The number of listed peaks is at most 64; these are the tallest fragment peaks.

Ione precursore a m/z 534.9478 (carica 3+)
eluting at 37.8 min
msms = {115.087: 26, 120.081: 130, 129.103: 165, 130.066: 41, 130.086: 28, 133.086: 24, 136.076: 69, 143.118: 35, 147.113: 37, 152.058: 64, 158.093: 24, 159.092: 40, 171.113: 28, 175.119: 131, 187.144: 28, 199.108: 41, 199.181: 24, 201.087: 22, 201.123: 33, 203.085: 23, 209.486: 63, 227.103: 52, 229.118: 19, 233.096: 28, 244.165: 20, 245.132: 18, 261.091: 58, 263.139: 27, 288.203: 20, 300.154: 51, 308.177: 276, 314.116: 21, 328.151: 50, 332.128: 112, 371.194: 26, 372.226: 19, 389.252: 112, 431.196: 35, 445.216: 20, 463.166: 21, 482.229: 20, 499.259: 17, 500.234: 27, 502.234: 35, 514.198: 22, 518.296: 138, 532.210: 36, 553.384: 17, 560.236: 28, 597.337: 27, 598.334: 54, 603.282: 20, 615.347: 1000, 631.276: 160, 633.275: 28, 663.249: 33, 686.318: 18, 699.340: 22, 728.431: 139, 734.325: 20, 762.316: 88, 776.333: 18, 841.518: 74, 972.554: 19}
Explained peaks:
y1: 175.12
y2: 288.20
y3: 389.25
y4: 518.30
y5: 615.35
y5^2: 308.18
y6: 728.43
y7: 841.52
y8: 972.55
b2: 261.09
b3: 332.13
b4: 431.20
b5: 560.24
b6: 631.28
b7: 762.32
y1-NH3: 158.09
y3-NH3: 372.23
y5-H2O: 597.34
b3-H2O: 314.12
a2: 233.10
a6: 603.28
a7: 734.33
int(AV-CO): 143.12
int(AV): 171.11
int(PE-CO): 199.11
int(EA): 201.09
int(VE-CO): 201.12
int(AM): 203.09
int(PE): 227.10
int(VE): 229.12
int(ML): 245.13
int(EAV): 300.15
int(PET): 328.15
int(AVEA): 371.19
int(EAML): 445.22
Ranking:
#1 MEAVEAMLLPETLR, 99%
Chemical formula: C69H119N17O22S2
Theoretical neutral mass: 1601.8157 Da
Mass error: +3.7 ppm
Intensity explained: 72%
Cleavages seen: 12 of 13
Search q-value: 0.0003
Observed mass: 1601.822 Da

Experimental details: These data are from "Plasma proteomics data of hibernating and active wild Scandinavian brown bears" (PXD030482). Source organism: Ursus arctos arctos. Experimental condition: material: blood plasma (EDTA); extract: 50K MWCO filter permeate. Enzyme: trypsin. MS/MS on Q Exactive HF, fragmentation by HCD.